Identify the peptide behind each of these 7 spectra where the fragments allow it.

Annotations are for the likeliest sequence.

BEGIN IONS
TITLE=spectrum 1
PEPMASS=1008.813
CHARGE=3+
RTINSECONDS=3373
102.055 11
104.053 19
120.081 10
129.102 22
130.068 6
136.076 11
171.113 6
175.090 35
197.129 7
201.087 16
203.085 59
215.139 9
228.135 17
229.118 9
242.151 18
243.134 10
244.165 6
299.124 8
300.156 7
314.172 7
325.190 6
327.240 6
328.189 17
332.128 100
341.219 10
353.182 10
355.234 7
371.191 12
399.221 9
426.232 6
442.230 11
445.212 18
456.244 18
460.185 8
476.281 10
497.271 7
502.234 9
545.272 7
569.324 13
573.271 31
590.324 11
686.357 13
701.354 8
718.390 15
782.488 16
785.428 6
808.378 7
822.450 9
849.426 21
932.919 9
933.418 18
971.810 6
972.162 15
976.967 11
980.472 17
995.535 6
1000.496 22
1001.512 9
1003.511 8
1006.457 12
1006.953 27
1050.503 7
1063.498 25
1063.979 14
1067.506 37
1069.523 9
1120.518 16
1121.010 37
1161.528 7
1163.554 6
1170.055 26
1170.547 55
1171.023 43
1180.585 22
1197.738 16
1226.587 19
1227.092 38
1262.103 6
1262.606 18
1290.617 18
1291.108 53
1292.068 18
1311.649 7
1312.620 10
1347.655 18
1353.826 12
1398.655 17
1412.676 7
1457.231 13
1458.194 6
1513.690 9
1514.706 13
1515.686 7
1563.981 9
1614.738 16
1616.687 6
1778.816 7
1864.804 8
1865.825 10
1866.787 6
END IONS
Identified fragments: 476.281 -> y4 | 590.324 -> y5 +N | 718.390 -> y6 +Q | 849.426 -> y7 +M | 980.472 -> y8 +M | 1067.506 -> y9 +S | 1180.585 -> y10 +L | 1398.655 -> y12 +SM | 1513.690 -> y13 +D | 1614.738 -> y14 +T | 1864.804 -> y16 +SY | 932.919 -> y16++ | 1006.457 -> y17++ +F | 1120.518 -> y19++ +DI | 1170.055 -> y20++ +V | 1226.587 -> y21++ +I | 1262.103 -> y22++ +A | 1290.617 -> y23++ +G | 203.085 -> b2 +MA | 332.128 -> b3 +E | 445.212 -> b4 +L | 502.234 -> b5 +G | 573.271 -> b6 +A | 686.357 -> b7 +I | 785.428 -> b8 +V | 129.102 -> y1-H2O | 701.354 -> y6-NH3 | 1163.554 -> y10-NH3 | 1161.528 -> y20-NH3++ | 995.535 -> b10-H2O | 175.090 -> a2 | 171.113 -> int. LG | 201.087 -> int. AE | 215.139 -> int. EL-CO | 229.118 -> int. DI | 242.151 -> int. LGA | 243.134 -> int. EL | 300.156 -> int. ELG | 314.172 -> int. AEL | 328.189 -> int. IVD | 341.219 -> int. GAIV | 355.234 -> int. LGAI | 371.191 -> int. AELG | 102.055 -> imm. E | 104.053 -> imm. M | 120.081 -> imm. F | 136.076 -> imm. Y | 933.418 -> y16++ iso1 | 1006.953 -> y17++ iso1 | 1170.547 -> y20++ iso1 | 1227.092 -> y21++ iso1 | 1291.108 -> y23++ iso1 | 1514.706 -> y13 iso1
Rank 1: MAELGAIVDIFSYTDSMLSMMQNSNKK (prob. 0.99)
Calculated mass: 3023.4112 Da
Share of listed intensity explained: 64%
Residues whose order the peaks leave open: M1-A2, D9-I10, S12-Y13, S16-M17, S24-K27

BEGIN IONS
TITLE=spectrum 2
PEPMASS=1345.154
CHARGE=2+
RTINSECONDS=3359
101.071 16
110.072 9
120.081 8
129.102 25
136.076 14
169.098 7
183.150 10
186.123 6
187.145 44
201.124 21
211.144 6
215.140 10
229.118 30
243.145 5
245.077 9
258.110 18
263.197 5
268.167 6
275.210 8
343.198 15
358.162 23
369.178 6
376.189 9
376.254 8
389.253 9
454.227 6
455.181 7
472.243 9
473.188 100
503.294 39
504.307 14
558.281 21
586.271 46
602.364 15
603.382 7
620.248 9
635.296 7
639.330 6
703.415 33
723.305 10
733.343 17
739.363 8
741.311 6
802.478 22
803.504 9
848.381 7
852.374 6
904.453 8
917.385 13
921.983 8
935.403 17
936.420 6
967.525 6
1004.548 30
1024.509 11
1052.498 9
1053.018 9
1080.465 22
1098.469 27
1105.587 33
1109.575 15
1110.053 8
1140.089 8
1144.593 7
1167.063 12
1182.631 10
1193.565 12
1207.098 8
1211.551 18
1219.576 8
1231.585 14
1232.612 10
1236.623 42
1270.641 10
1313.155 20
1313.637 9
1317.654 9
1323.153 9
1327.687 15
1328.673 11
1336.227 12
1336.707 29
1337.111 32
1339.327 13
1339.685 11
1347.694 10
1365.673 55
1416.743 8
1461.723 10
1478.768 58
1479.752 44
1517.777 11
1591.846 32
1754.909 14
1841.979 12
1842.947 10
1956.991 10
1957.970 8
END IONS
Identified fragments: 275.210 -> y2 +KK | 389.253 -> y3 +N | 503.294 -> y4 +N | 602.364 -> y5 +V | 703.415 -> y6 +T | 802.478 -> y7 +V | 1004.548 -> y9 +SD | 1105.587 -> y10 +T | 1236.623 -> y11 +M | 1365.673 -> y12 +E | 1478.768 -> y13 +I | 1591.846 -> y14 +I | 1754.909 -> y15 +Y | 1956.991 -> y17 +DS | 229.118 -> b2 +DI | 358.162 -> b3 +E | 473.188 -> b4 +D | 586.271 -> b5 +I | 733.343 -> b6 +F | 848.381 -> b7 +D | 935.403 -> b8 +S | 1098.469 -> b9 +Y | 1211.551 -> b10 +I | 129.102 -> y1-H2O | 1461.723 -> y13-NH3 | 455.181 -> b4-H2O | 917.385 -> b8-H2O | 1080.465 -> b9-H2O | 201.124 -> a2 | 558.281 -> a5 | 243.145 -> int. NK | 245.077 -> int. ED | 376.189 -> int. DIF | 120.081 -> imm. F | 136.076 -> imm. Y
Rank 1: DIEDIFDSYIIEMTSDVTVNNKK (prob. 0.50); alternatively DIEDLFDSYIIEMTSDVTVNNKK (prob. 0.50)
Leucine and isoleucine cannot be told apart here.

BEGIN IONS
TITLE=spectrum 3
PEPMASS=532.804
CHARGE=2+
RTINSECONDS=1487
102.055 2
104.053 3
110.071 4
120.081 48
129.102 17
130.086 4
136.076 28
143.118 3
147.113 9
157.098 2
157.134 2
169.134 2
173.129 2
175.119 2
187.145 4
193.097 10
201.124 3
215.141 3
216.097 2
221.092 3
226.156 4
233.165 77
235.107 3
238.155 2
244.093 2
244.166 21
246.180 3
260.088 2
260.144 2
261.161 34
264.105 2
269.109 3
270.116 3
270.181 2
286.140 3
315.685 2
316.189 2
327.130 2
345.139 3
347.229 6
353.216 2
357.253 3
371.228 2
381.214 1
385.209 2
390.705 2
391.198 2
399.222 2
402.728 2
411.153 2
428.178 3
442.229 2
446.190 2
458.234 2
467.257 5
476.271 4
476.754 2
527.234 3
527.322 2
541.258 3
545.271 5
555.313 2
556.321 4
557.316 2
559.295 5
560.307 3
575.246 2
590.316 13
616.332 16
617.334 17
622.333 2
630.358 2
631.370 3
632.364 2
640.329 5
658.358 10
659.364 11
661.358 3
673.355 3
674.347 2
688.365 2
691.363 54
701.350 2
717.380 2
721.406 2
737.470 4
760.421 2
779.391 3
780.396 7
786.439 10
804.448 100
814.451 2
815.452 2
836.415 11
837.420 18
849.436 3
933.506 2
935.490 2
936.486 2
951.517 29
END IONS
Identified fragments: 147.113 -> y1 +K | 246.180 -> y2 +V | 347.229 -> y3 +T | 476.271 -> y4 +E | 590.316 -> y5 +N | 691.363 -> y6 +T | 804.448 -> y7 +L | 402.728 -> y7++ | 951.517 -> y8 +F | 261.161 -> b2 +LF | 129.102 -> y1-H2O | 130.086 -> y1-NH3 | 673.355 -> y6-H2O | 786.439 -> y7-H2O | 933.506 -> y8-H2O | 467.257 -> y8-H2O++ | 701.350 -> b6-NH3 | 233.165 -> a2 | 173.129 -> int. TV-CO | 187.145 -> int. LT-CO | 201.124 -> int. TV | 215.141 -> int. LT | 216.097 -> int. TN | 244.093 -> int. NE | 327.130 -> int. TNE-H2O | 345.139 -> int. TNE | 446.190 -> int. TNET | 102.055 -> imm. E | 120.081 -> imm. F
Rank 1: LFLTNETVK (prob. 0.99)
Calculated mass: 1063.5914 Da
Share of listed intensity explained: 60%
Residues whose order the peaks leave open: none

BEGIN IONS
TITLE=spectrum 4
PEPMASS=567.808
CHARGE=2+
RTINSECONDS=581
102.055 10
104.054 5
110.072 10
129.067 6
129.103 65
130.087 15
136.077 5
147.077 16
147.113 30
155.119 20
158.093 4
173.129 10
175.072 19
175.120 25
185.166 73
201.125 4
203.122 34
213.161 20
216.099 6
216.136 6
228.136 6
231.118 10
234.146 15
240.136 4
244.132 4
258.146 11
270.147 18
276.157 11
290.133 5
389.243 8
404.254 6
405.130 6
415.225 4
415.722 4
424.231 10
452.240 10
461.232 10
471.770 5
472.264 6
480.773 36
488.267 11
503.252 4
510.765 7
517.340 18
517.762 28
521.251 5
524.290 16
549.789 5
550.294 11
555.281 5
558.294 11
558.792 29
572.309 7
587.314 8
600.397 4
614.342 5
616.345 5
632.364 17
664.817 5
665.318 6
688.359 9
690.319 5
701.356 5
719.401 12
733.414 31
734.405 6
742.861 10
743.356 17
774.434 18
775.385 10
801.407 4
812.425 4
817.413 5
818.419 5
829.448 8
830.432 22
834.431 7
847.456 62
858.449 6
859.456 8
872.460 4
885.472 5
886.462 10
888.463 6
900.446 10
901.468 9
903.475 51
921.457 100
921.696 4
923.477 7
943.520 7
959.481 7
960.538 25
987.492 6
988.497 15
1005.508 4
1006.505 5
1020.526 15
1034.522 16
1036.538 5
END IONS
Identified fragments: 147.113 -> y1 +K | 276.157 -> y2 +E | 389.243 -> y3 +I | 517.340 -> y4 +K | 632.364 -> y5 +D | 733.414 -> y6 +T | 847.456 -> y7 +N | 424.231 -> y7++ | 960.538 -> y8 +L | 480.773 -> y8++ | 524.290 -> y9++ +S | 175.072 -> b2 +SS | 503.252 -> b5 +LNT | 859.456 -> b8 +DKI | 988.497 -> b9 +E | 129.103 -> y1-H2O | 130.087 -> y1-NH3 | 258.146 -> y2-H2O | 829.448 -> y7-H2O | 830.432 -> y7-NH3 | 415.225 -> y7-H2O++ | 415.722 -> y7-NH3++ | 943.520 -> y8-NH3 | 471.770 -> y8-H2O++ | 472.264 -> y8-NH3++ | 270.147 -> b3-H2O | 147.077 -> a2 | 102.055 -> imm. E
Rank 1: SSLNTDKIEK (prob. 0.99)
Calculated mass: 1133.5928 Da
Share of listed intensity explained: 37%
Residues whose order the peaks leave open: none

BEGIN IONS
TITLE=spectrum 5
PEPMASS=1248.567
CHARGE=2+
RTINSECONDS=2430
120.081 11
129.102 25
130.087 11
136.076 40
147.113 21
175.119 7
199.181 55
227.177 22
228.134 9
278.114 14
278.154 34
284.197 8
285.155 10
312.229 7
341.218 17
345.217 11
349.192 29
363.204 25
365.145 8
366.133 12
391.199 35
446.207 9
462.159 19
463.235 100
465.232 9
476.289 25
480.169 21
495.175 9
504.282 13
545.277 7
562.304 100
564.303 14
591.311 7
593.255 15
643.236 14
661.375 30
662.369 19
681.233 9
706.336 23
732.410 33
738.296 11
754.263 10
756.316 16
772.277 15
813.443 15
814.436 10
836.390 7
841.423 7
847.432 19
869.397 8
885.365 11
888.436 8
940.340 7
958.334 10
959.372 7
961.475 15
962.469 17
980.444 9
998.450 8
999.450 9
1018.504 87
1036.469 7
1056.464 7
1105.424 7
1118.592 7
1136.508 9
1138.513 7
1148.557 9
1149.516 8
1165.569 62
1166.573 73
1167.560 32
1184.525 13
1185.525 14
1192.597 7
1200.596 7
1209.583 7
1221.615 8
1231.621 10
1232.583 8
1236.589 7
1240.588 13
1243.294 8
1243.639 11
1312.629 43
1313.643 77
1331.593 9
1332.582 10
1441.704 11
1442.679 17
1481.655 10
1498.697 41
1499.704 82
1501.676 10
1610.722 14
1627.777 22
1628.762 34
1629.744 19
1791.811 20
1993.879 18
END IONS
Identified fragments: 147.113 -> y1 +K | 278.154 -> y2 +M | 349.192 -> y3 +A | 463.235 -> y4 +N | 562.304 -> y5 +V | 661.375 -> y6 +V | 732.410 -> y7 +A | 847.432 -> y8 +D | 961.475 -> y9 +N | 1018.504 -> y10 +G | 1165.569 -> y11 +F | 1312.629 -> y12 +F | 1441.704 -> y13 +E | 1498.697 -> y14 +G | 227.177 -> b2 +II | 284.197 -> b3 +G | 341.218 -> b4 +G | 504.282 -> b5 +Y | 591.311 -> b6 +S | 706.336 -> b7 +D | 869.397 -> b8 +Y | 998.450 -> b9 +E | 1184.525 -> b11 +GE | 1331.593 -> b12 +F | 129.102 -> y1-H2O | 130.087 -> y1-NH3 | 446.207 -> y4-NH3 | 545.277 -> y5-NH3 | 1148.557 -> y11-NH3 | 1481.655 -> y14-NH3 | 1610.722 -> y15-NH3 | 980.444 -> b9-H2O | 199.181 -> a2 | 476.289 -> a5 | 228.134 -> int. IGG | 278.114 -> int. GGY | 285.155 -> int. VNA | 365.145 -> int. GGYS | 366.133 -> int. YSD | 391.199 -> int. IGGY | 495.175 -> int. SDYE | 120.081 -> imm. F | 136.076 -> imm. Y | 999.450 -> b9 iso1 | 1166.573 -> y11 iso1 | 1185.525 -> b11 iso1
Rank 1: IIGGYSDYEGEFFGNDAVVNAMK (prob. 0.90)
Calculated mass: 2495.1315 Da
Share of listed intensity explained: 59%
Residues whose order the peaks leave open: none

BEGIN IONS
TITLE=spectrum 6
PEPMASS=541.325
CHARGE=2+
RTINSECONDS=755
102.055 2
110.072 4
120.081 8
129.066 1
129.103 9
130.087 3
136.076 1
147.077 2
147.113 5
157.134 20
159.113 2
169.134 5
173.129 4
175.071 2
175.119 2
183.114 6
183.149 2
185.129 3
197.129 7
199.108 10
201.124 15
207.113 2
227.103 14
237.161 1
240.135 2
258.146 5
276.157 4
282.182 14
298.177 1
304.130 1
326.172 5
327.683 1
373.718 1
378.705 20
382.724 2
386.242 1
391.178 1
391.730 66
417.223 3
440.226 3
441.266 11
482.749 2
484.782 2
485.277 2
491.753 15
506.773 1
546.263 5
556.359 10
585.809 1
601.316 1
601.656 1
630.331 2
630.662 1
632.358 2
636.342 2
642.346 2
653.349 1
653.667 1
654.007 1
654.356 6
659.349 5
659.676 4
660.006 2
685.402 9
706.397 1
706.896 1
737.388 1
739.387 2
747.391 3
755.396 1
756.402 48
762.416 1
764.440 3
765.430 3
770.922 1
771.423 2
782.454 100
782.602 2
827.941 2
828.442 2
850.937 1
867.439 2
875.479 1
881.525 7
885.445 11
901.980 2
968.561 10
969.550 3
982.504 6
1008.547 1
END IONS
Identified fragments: 147.113 -> y1 +K | 556.359 -> y5 | 685.402 -> y6 +E | 782.454 -> y7 +P | 391.730 -> y7++ | 881.525 -> y8 +V | 441.266 -> y8++ | 968.561 -> y9 +S | 484.782 -> y9++ | 201.124 -> b2 +IS | 129.103 -> y1-H2O | 130.087 -> y1-NH3 | 764.440 -> y7-H2O | 765.430 -> y7-NH3 | 382.724 -> y7-H2O++ | 183.114 -> b2-H2O | 282.182 -> b3-H2O | 173.129 -> a2 | 199.108 -> int. PE-CO | 227.103 -> int. PE | 440.226 -> int. PEGR | 102.055 -> imm. E
Rank 1: ISVPEGRPVK (prob. 0.99)
Calculated mass: 1080.6291 Da
Share of listed intensity explained: 54%
Residues whose order the peaks leave open: G6-V9
Likely co-fragmented peptide: VPEPIEQNR/2 at m/z 541.29, with 175.119 -> y1 | 197.129 -> b2 | 326.172 -> b3 | 417.223 -> y3 | 546.263 -> y4 | 659.349 -> y5 | 756.402 -> y6 | 885.445 -> y7 | 982.504 -> y8

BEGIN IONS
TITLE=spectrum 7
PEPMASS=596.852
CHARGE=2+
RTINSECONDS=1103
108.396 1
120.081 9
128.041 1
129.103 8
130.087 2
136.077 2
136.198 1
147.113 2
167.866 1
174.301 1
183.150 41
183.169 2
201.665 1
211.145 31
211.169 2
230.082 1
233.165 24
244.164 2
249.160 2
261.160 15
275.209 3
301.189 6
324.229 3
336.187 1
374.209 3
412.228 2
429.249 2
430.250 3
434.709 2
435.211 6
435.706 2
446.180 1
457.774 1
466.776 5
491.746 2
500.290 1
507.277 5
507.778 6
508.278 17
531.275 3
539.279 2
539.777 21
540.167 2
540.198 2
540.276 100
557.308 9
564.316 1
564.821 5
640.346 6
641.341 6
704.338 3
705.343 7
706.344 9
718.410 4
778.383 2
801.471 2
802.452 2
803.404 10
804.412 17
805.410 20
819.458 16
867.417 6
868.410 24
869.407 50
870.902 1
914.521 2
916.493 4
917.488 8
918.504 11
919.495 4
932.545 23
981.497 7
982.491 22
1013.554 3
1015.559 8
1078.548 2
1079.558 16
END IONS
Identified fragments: 147.113 -> y1 +K | 275.209 -> y2 +K | 718.410 -> y6 | 819.458 -> y7 +T | 932.545 -> y8 +L | 466.776 -> y8++ | 261.160 -> b2 +LF | 918.504 -> b8 | 129.103 -> y1-H2O | 130.087 -> y1-NH3 | 457.774 -> y8-H2O++ | 233.165 -> a2 | 120.081 -> imm. F
Rank 1: LFLTNETVKK (prob. 0.99)
Calculated mass: 1191.6863 Da
Share of listed intensity explained: 19%
Residues whose order the peaks leave open: L1-F2, N5-V8
Likely co-fragmented peptide: IPIYM[+15.9949]GAQGPK/2 at m/z 595.82, with 211.145 -> b2 | 301.189 -> y3 | 324.229 -> b3 | 429.249 -> y4 | 557.308 -> y6 | 704.338 -> y7

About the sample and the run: Species listed for the study: Nitratidesulfovibrio vulgaris str. Hildenborough and Methanococcus maripaludis S2. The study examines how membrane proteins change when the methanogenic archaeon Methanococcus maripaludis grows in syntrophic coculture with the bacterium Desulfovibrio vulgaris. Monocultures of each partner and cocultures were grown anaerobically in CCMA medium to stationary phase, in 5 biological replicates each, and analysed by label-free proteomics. Proteins were digested with trypsin. Mass spectrometer Orbitrap Exploris 480, fragmentation HCD.